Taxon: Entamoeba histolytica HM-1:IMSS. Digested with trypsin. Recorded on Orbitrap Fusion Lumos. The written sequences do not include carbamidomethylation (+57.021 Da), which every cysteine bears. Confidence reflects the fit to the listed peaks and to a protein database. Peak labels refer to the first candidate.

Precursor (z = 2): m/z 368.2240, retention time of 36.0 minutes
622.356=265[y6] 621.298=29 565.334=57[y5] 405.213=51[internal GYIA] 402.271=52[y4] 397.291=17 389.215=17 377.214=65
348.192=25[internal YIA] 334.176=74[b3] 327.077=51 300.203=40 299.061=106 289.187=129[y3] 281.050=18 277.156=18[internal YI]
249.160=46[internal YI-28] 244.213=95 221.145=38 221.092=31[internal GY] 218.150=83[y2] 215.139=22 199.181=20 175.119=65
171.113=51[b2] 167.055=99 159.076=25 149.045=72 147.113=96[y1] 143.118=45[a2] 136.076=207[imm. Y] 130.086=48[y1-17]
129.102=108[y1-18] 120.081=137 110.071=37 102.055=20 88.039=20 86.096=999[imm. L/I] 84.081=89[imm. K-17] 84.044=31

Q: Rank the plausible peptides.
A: LGYIAAK [very strong, 99%]

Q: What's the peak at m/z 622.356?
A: The signal at m/z 622.356 corresponds to y6, namely the last 6 residues (GYIAAK), charge 1+.

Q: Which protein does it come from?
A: Beta'-coat protein (EHI_118050, C4LYY9), residues 741 to 747.

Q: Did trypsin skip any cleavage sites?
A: Missed sites: 0.

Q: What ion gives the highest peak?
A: The signal at m/z 86.096 corresponds to imm. L/I, namely the immonium ion of leucine or isoleucine.